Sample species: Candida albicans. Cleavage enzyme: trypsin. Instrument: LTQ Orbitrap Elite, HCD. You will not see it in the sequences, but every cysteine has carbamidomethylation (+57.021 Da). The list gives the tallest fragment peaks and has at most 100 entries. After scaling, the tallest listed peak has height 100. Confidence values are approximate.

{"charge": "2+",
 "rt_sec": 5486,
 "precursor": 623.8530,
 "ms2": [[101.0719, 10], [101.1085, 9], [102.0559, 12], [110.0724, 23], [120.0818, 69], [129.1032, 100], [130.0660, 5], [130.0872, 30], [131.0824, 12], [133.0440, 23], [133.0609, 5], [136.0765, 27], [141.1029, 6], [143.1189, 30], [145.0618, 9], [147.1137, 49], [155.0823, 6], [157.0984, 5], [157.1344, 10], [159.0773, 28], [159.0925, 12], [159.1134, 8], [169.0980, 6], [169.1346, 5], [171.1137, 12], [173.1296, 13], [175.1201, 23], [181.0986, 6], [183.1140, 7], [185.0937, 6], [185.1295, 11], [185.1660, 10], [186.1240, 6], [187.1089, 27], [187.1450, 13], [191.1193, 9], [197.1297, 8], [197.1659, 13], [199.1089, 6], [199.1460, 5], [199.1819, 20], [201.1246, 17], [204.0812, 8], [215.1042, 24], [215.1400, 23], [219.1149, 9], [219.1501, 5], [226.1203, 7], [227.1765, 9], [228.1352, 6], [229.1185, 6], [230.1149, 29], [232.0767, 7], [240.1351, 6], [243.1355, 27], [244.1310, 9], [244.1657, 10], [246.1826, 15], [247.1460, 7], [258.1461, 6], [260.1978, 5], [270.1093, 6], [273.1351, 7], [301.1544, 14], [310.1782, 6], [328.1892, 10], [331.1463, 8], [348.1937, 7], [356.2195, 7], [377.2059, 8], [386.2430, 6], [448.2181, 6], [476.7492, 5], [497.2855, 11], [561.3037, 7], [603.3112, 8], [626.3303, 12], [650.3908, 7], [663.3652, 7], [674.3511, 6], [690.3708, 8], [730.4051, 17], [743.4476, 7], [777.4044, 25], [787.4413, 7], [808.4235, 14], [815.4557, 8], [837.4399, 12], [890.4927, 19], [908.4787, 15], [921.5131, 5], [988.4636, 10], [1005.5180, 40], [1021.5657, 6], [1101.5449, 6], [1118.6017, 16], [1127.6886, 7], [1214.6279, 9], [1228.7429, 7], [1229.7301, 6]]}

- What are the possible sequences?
  KIDLNNLFNR - near certain, 99%

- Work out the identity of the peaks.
  m/z 120.0818: imm. F
m/z 1005.5180: y8
m/z 777.4044: y6
m/z 175.1201: y1
m/z 890.4927: y7
m/z 1118.6017: y9
m/z 101.1085: a1
m/z 663.3652: y5

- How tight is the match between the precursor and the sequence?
  Calculation gives m/z 623.8488, hence an error of +6.8 ppm.

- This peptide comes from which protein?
  Vacuolar protein sorting-associated protein 45 (CAALFM_C603300CA, A0A1D8PQ45), residues 500 to 509.

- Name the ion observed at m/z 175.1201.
  The m/z 175.1201 peak is y1, meaning the last residue (R), charge 1+.

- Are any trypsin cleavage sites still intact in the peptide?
  Missed sites: 1, after K1.